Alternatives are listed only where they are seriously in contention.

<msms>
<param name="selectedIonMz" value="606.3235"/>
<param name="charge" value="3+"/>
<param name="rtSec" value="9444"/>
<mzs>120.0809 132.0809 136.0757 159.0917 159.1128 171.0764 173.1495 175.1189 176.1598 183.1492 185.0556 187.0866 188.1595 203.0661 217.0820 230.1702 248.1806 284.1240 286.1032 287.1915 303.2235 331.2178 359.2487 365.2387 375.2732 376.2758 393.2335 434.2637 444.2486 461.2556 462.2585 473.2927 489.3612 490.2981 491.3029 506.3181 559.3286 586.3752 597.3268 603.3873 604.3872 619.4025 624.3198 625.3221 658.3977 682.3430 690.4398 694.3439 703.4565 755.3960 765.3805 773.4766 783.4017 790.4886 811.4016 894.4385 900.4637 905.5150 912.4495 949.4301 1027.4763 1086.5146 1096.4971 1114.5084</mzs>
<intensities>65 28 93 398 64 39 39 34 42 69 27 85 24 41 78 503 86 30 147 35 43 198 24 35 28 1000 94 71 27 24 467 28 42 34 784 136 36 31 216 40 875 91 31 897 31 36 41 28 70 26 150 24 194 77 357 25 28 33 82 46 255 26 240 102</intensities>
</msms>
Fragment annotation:
136.0757 → Imm-Y
159.0917 → Imm-W
185.0556 → internal DS-H2O
203.0661 → internal DS
217.0820 → internal TD
230.1702 → cleaved tag
303.2235 → a1
331.2178 → b1
359.2487 → y1-NH3
376.2758 → y1
434.2637 → a2
444.2486 → b2-H2O
462.2585 → b2
473.2927 → y2-H2O
491.3029 → y2
586.3752 → y3-H2O
597.3268 → a3
604.3872 → y3
625.3221 → b3
703.4565 → y4
783.4017 → a4
790.4886 → y5
811.4016 → b4
894.4385 → b5-H2O
905.5150 → y6
912.4495 → b5
1027.4763 → b6
1086.5146 → a7
1096.4971 → b7-H2O
1114.5084 → b7
Peptide candidates:
#1 [TMT6plex]-TMYWTDSVLDK[TMT6plex] | 99%
PTMs: a TMT 6/10/11-plex tag on the N-terminus and a TMT 6/10/11-plex tag on K11
Elemental formula: C77[13C]8H131N15[15N]2O24S
Monoisotopic mass: 1815.9483 Da
Precursor error: +0.2 ppm
Intensity explained: 80%
Protein match: Nidogen-2 (NID2, Q14112)
Protein positions: 1199-1209

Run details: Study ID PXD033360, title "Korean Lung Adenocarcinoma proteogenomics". The sample analysed here came from Homo sapiens. The sample: material: lung tissue; clinical group: never-smoker lung adenocarcinoma without EGFR or ALK alteration; extract: tryptic peptides, high-pH reversed-phase fraction, global proteome; fraction: 6. Peptides were produced with trypsin as the protease. The spectra come from Q Exactive, and fragmentation was by HCD.